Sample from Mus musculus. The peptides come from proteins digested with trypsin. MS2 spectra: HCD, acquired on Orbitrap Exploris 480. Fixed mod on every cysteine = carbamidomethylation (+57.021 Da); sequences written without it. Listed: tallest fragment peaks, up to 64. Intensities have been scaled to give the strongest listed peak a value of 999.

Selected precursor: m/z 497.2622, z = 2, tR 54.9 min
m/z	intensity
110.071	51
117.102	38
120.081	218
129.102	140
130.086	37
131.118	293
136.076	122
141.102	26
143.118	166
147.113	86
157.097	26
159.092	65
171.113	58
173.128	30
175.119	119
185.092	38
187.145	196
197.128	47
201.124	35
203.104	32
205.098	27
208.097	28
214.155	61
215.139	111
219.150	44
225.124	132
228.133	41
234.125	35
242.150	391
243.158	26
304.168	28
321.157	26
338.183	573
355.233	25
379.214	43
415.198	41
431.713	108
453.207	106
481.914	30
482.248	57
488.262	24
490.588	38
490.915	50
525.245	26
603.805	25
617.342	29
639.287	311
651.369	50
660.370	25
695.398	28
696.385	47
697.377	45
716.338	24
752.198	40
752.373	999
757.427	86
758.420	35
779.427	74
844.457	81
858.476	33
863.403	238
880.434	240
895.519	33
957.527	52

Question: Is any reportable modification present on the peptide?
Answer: No reportable modification.

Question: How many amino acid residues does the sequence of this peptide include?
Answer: It has 7 residues.

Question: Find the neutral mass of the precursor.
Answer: 992.510 Da = 2 × (m/z − 1.00728).

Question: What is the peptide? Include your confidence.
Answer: IQLWDYR (99%)

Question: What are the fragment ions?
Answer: {"136.076": "immonium Y", "159.092": "immonium W", "175.119": "y1", "214.155": "a2", "225.124": "b2-17", "242.150": "b2", "321.157": "y2-17", "338.183": "y2", "355.233": "b3", "415.198": "internal-LWD", "431.713": "y6-18^2", "453.207": "y3", "488.262": "prec-18^2", "639.287": "y4", "752.373": "y5", "863.403": "y6-17", "880.434": "y6"}

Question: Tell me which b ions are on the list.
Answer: b2 and b3.

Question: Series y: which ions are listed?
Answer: y1, y2, y3, y4, y5 and y6.

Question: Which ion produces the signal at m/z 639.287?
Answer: Identity of m/z 639.287: y4 - the last 4 residues (WDYR), charge 1+.

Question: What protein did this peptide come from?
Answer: Coatomer subunit alpha (Copa, Q8CIE6), residues 33 to 39.